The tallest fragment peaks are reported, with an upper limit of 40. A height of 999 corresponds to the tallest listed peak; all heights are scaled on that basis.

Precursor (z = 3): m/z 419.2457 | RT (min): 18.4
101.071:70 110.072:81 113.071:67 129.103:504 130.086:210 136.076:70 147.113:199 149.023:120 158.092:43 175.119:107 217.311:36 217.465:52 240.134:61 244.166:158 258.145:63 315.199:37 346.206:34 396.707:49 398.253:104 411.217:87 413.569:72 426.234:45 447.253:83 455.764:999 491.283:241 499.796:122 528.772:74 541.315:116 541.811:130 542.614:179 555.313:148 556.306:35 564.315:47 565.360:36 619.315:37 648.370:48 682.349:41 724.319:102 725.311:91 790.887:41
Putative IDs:
  RGRVLVNDAQK (prob. 0.90)
Molecular formula: C52H94N20O16; Calculated monoisotopic mass: 1254.7157 Da; Error: -0.3 ppm; Matched intensity: 60%; Backbone bonds with an ion: 4 of 10; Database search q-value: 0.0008; Observed mass: 1254.715 Da; Order taken from the database: R1-N7
Fragment ions: 101.071 Imm-Q, 129.103 y1-H2O, 130.086 y1-NH3, 147.113 y1, 258.145 y2-NH3, 346.206 y3, 398.253 b7^2, 413.569 p-NH3^3, 447.253 b8-NH3^2, 455.764 b8^2, 491.283 b9^2, 541.315 y10-H2O^2, 555.313 b10^2, 565.360 b5-NH3

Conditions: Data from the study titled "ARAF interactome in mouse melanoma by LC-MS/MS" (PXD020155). Sample species: Mus musculus. Experimental condition: strain: NRAS-mutated mouse melanoma cells; material: cultured melanoma cells; medium: HAM F-12 with 10% fetal bovine serum; extract: anti-ARAF immunoprecipitation, on-bead tryptic digest. The proteins had been digested by trypsin. Tandem mass spectra were obtained on Q Exactive HF-X by means of HCD fragmentation.